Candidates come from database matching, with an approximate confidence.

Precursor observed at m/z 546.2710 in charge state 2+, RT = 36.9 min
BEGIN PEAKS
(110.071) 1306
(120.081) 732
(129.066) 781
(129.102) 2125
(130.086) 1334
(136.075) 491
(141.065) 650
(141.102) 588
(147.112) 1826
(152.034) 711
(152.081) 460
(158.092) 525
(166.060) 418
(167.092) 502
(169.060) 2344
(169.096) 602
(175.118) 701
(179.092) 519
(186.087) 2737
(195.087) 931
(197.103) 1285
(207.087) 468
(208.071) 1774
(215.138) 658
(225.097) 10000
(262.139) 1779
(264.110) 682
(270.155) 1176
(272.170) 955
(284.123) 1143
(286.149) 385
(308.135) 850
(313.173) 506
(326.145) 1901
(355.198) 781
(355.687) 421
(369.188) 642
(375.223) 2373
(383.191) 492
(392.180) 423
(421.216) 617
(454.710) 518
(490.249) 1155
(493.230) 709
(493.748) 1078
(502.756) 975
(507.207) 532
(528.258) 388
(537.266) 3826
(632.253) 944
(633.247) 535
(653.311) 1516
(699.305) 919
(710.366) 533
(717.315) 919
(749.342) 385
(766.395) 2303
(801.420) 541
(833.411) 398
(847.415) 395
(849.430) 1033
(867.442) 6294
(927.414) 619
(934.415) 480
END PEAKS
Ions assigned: {"147.112": "y1", "262.139": "y2", "375.223": "y3", "490.249": "y4", "653.311": "y5", "766.395": "y6", "867.442": "y7", "502.756": "y8²⁺", "225.097": "b2", "326.145": "b3", "717.315": "b6", "129.102": "y1-H2O", "130.086": "y1-NH3", "849.430": "y7-H2O", "493.748": "y8-H2O²⁺", "207.087": "b2-H2O", "308.135": "b3-H2O", "421.216": "b4-H2O", "699.305": "b6-H2O", "927.414": "b8-H2O", "197.103": "a2", "537.266": "precursor-H2O²⁺", "215.138": "int TL", "392.180": "int LYD", "493.230": "int TLYD", "507.207": "int YDLD", "110.071": "Imm-H", "136.075": "Imm-Y"}
Suggested sequence: SHTLYDLDK [0.99]
Mods: none
Calculated monoisotopic mass: 1090.5295 Da
Error: -1.9 ppm
Matched intensity: 64%
Protein: Cryptochrome-1 (CRY1, Q16526)
Protein's organism: Homo sapiens

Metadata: The sample is from Homo sapiens. Peptide fragmentation: HCD.